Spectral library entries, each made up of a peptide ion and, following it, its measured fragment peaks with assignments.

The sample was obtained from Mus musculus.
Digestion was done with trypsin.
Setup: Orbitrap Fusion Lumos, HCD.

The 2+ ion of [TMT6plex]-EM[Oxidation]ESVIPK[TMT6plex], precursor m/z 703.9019
178.199 / 54 | 178.206 / 38 | 230.170 / 146 [whole tag] | 273.213 / 14 | 331.218 / 70 [a1] |
359.213 / 72 [b1] | 376.276 / 101 [y1] | 406.253 / 13 | 442.247 / 55 [b2-CH4SO] | 471.765 / 14 |
473.329 / 478 [y2] | 489.360 / 31 | 517.282 / 21 | 543.298 / 13 | 571.293 / 53 [b3-CH4SO] |
586.413 / 76 [y3] | 592.873 / 13 | 611.343 / 20 | 616.662 / 14 | 628.884 / 190 |
630.331 / 15 | 631.353 / 20 | 633.321 / 13 | 635.291 / 13 [b3] | 639.688 / 95 |
640.022 / 167 | 640.314 / 14 | 652.423 / 33 | 656.012 / 14 | 656.348 / 15 |
658.325 / 81 [b4-CH4SO] | 661.020 / 31 | 661.355 / 52 | 662.897 / 31 | 671.903 / 1000 [precursor-CH4SO(2+)] |
685.481 / 21 [y4] | 696.391 / 29 | 722.323 / 36 [b4] | 729.398 / 61 | 739.382 / 31 |
757.393 / 192 [b5-CH4SO] | 772.513 / 40 [y5] | 781.466 / 18 | 793.396 / 21 [a5] | 803.381 / 15 [b5-H2O] |
821.391 / 75 [b5] | 842.481 / 27 | 864.502 / 17 | 870.476 / 243 [b6-CH4SO] | 879.965 / 13 |
880.465 / 25 | 881.969 / 49 | 901.555 / 25 [y6] | 913.967 / 15 | 934.475 / 69 [b6] |
984.592 / 45 [y7-CH4SO] | 1034.570 / 23 | 1113.633 / 23 | 1184.670 / 50 | 1185.671 / 50 |
1187.681 / 51 | 1188.678 / 71 | 1249.668 / 14 | 1251.677 / 15
Probability: 99%

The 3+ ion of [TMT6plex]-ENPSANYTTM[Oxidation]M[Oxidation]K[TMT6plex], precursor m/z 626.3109
136.076 / 770 [Y immonium] | 157.097 / 36 [int. PS-CO] | 167.081 / 73 [int. PS-H2O] | 178.201 / 201 | 185.092 / 110 [int. PS] |
186.087 / 53 [int. AN] | 214.053 / 38 | 217.082 / 38 | 230.170 / 316 [whole tag] | 231.080 / 34 |
250.118 / 73 [int. NY-CO] | 271.679 / 53 | 278.113 / 37 [int. NY] | 303.678 / 65 [y3-CH4SO(2+)] | 304.129 / 34 |
306.171 / 68 | 311.656 / 72 | 315.176 / 83 | 320.169 / 269 | 331.218 / 58 [a1] |
335.677 / 74 [y3(2+)] | 354.202 / 45 [y4-CH4SO(2+)] | 355.687 / 54 | 359.213 / 175 [b1] | 376.276 / 533 [y1] |
386.201 / 55 [y4(2+)] | 445.261 / 78 [a2] | 459.313 / 443 [y2-CH4SO] | 473.256 / 792 [b2] | 481.935 / 98 |
503.246 / 76 | 503.747 / 92 | 504.334 / 61 | 523.311 / 320 [y2] | 542.350 / 264 |
570.308 / 86 [b3] | 577.771 / 38 | 578.270 / 39 | 579.325 / 35 | 591.366 / 139 |
606.348 / 325 [y3-CH4SO] | 629.346 / 94 [a4] | 639.330 / 229 [b4-H2O] | 643.397 / 360 | 657.340 / 380 [b4] |
670.346 / 95 [y3] | 700.382 / 193 [a5] | 707.396 / 319 [y4-CH4SO] | 710.367 / 46 [b5-H2O] | 728.377 / 524 [b5] |
744.445 / 203 | 745.402 / 78 | 771.395 / 120 [y4] | 797.399 / 49 | 808.443 / 151 [y5-CH4SO] |
814.425 / 148 [a6] | 825.401 / 39 [b6-NH3] | 842.420 / 1000 [b6] | 872.439 / 50 [y5] | 875.456 / 34 |
977.489 / 98 [a7] | 1005.482 / 114 [b7] | 1006.485 / 130 [b7+i] | 1107.534 / 47
Probability: 99%